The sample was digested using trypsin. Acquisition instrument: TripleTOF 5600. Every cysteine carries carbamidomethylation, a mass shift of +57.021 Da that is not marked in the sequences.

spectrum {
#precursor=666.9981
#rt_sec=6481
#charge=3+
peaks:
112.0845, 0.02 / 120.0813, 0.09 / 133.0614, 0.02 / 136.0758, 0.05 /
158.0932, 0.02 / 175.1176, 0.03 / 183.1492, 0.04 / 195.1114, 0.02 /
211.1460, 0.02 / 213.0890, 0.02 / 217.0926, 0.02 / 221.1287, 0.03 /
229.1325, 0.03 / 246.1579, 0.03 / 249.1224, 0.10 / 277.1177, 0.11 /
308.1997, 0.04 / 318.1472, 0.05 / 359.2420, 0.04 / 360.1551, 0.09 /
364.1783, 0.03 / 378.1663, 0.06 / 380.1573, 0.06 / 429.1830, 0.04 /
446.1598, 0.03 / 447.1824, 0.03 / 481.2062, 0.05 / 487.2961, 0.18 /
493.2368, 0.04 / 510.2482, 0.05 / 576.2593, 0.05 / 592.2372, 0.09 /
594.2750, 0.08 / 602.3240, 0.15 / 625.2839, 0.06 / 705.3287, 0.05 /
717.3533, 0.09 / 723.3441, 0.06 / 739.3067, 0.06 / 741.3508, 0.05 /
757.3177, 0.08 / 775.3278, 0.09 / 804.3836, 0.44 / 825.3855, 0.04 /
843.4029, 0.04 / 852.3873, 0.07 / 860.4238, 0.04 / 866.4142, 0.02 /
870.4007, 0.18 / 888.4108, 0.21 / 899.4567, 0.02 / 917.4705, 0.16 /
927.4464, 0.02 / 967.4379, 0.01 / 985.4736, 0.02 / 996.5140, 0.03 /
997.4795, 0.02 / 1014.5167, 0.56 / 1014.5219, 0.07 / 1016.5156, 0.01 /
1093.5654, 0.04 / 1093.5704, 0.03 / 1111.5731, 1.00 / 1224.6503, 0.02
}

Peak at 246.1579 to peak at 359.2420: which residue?
They sit 113.0841 apart, and that matches leucine or isoleucine (L/I) (residue mass 113.0841).

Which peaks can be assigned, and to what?
ion	m/z
y10	1111.5731
y7	804.3836
b7	888.4108
y4	487.2961
b7-H2O	870.4007
y8	917.4705
y5	602.3240
b2	277.1177
a2	249.1224
y6	717.3533
b3-H2O	360.1551
b6	775.3278
Imm-F	120.0813
b6-H2O	757.3177
y9	1014.5219
b3	378.1663
internal PPLSDD	625.2839
Imm-Y	136.0758
y10-H2O	1093.5654
internal LP-CO	183.1492
y3	359.2420
a7	860.4238
y1	175.1176
y2	246.1579
y9-H2O	996.5140
y2-NH3	229.1325
b8	985.4736
internal LP	211.1460
y8-H2O	899.4567
y11	1224.6503
internal PP	195.1114
y9-NH3	997.4795
y1-NH3	158.0932

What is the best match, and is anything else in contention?
FETFSYLPPLSDDQIAR
How sure: 0.99

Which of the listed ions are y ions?
y1, y2, y3, y4, y5, y6, y7, y8, y9, y10 and y11.